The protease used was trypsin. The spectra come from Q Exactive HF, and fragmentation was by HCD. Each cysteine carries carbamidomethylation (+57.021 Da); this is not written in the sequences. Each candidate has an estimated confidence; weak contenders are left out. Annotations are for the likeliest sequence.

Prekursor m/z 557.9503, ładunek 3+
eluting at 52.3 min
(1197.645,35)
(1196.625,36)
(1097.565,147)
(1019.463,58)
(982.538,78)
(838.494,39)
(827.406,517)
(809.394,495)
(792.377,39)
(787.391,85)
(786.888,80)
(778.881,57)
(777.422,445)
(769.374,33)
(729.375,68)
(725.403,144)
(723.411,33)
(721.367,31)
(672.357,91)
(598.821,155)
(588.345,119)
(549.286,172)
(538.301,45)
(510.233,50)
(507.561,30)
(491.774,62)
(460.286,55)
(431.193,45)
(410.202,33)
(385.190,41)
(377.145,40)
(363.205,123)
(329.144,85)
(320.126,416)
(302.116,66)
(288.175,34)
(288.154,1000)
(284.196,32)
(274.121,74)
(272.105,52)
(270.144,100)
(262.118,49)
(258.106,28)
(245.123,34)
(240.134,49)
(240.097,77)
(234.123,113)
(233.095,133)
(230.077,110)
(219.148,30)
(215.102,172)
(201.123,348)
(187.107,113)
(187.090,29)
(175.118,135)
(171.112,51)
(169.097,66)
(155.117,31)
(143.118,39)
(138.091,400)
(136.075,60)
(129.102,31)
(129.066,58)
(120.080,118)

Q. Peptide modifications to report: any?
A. The answer is no.

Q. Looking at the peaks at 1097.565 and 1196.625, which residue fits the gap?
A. Delta = 99.060; match: valine (V) (residue mass 99.068).

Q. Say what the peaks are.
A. 175.118 is y1 | 460.286 is y4 | 588.345 is y5 | 725.403 is y6 | 363.205 is y6^2 | 838.494 is y7 | 982.538 is y9 | 491.774 is y9^2 | 1097.565 is y10 | 549.286 is y10^2 | 1196.625 is y11 | 598.821 is y11^2 | 672.357 is y12^2 | 729.375 is y13^2 | 786.888 is y14^2 | 215.102 is b2 | 329.144 is b3 | 187.107 is a2 | 377.145 is int. DNF | 120.080 is imm(F) | 787.391 is y14^2 iso1

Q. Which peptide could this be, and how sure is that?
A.
1. VDNFVDGSLHQTAIR (prob. 0.99)

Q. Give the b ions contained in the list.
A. b2 and b3.